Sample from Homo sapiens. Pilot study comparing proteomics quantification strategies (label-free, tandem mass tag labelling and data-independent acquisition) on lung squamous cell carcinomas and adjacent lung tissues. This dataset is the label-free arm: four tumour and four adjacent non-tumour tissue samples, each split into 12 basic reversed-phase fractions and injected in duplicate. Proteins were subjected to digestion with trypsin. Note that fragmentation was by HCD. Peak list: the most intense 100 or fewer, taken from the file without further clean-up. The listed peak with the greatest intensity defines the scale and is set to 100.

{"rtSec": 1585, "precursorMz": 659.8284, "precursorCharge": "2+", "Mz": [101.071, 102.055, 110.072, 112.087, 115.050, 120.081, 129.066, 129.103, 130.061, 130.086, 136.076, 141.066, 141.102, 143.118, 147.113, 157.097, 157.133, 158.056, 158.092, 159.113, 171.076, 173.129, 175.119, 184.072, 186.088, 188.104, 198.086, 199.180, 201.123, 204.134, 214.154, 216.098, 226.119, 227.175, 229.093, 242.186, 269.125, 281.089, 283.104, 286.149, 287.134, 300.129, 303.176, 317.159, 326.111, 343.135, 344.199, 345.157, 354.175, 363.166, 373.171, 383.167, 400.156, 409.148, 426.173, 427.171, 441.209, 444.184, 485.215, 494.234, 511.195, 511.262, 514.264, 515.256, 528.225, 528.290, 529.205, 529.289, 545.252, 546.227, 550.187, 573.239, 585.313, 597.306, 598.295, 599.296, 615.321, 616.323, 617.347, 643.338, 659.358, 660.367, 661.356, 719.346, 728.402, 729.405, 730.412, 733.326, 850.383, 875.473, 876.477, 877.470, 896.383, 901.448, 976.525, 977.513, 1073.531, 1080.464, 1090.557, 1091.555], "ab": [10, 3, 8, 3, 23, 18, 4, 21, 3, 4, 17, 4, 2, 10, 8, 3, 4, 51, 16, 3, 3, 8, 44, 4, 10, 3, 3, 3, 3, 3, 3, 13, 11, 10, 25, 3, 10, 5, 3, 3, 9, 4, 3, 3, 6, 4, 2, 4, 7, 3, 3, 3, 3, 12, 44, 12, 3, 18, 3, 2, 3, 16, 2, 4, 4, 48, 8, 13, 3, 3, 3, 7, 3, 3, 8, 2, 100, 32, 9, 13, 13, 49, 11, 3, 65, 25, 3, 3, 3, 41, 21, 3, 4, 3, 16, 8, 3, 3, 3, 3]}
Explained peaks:
175.119,y_1 +R
303.176,y_2 +Q
528.290,y_4 +PQ
615.321,y_5 +S
728.402,y_6 +I
875.473,y_7 +F
976.525,y_8 +T
1090.557,y_9 +N
158.056,b_1 +(carb)-N
229.093,b_2 +A
343.135,b_3 +N
444.184,b_4 +T
158.092,y_1-NH3
286.149,y_2-NH3
511.262,y_4-NH3
597.306,y_5-H2O
598.295,y_5-NH3
1073.531,y_9-NH3
326.111,b_3-NH3
426.173,b_4-H2O
573.239,b_5-H2O
130.061,a_1
173.129,int IS-CO
186.088,int AN
188.104,int NT-CO
198.086,int NT-H2O
201.123,int IS
216.098,int NT
226.119,int PQ
269.125,int ANT-H2O
287.134,int ANT
345.157,int NTF-H2O
354.175,int PQQ
363.166,int NTF
441.209,int SPQQ
101.071,imm Q
112.087,imm R-NH3
120.081,imm F
529.289,y_4+i
599.296,y_5-NH3+i
616.323,y_5+i
729.405,y_6+i
730.412,y_6+2i
876.477,y_7+i
1091.555,y_9+i
Top candidate: (carb)-NANTFISPQQR, 99%
Formula: C55H87N19O19; Theoretical neutral mass: 1317.6426 Da; Precursor mass error: -0.2 ppm; Backbone bonds with an ion: 9 of 10; Measured neutral mass: 1317.642 Da